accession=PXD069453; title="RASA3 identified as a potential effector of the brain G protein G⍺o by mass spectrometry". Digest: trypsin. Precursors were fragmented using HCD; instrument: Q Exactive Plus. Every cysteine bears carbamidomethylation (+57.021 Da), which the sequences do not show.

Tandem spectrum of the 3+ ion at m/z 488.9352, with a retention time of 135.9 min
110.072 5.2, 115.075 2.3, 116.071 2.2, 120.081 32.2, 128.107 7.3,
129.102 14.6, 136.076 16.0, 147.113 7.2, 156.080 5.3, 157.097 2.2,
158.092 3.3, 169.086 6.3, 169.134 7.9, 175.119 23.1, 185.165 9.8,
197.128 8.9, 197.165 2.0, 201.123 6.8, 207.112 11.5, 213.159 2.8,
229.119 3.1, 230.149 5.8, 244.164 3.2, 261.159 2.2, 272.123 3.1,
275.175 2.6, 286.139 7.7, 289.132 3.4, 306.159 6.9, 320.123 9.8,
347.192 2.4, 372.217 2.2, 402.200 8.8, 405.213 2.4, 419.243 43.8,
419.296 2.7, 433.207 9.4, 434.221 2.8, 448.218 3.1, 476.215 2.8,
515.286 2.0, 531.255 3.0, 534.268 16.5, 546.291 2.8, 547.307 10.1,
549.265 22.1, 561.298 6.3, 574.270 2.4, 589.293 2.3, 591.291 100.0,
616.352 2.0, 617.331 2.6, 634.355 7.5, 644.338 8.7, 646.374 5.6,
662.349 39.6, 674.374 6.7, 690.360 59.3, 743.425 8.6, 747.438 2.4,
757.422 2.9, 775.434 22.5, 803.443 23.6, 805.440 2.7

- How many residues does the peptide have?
  Number of residues: 13.

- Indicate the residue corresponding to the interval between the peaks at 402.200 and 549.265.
  Here the gap is 147.065, a match for phenylalanine (F) with its residue mass of 147.068.

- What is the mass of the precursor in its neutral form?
  Result 1463.784 Da; calc: (m/z − 1.00728) × 3.

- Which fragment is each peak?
  175.119,y1 +R
306.159,y2 +M
419.243,y3 +L
534.268,y4 +D
591.291,y5 +G
690.360,y6 +V
803.443,y7 +L
230.149,b2 +TK
402.200,b4 +GD
549.265,b5 +F
662.349,b6 +I
775.434,b7 +L
158.092,y1-NH3
289.132,y2-NH3
574.270,y5-NH3
531.255,b5-H2O
644.338,b6-H2O
757.422,b7-H2O
634.355,a6
747.438,a7
129.102,int VG-CO
157.097,int VG
185.165,int LV-CO
201.123,int DL-CO
213.159,int LV
229.119,int DL
261.159,int FI
272.123,int VGD
286.139,int GDL
320.123,int GDF
433.207,int GDFI
448.218,int KGDF
120.081,immonium F

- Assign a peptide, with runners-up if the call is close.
  TKGDFILVGDLMR [0.99]

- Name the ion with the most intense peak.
  mz=591.291; ion=y5; description=the last 5 residues (GDLMR), charge 1+

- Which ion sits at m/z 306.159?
  m/z 306.159 is assigned as y2, that is, the last 2 residues (MR), charge 1+.

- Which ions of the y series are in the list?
  y1, y2, y3, y4, y5, y6 and y7.

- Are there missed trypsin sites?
  1; cleavage was missed after K2.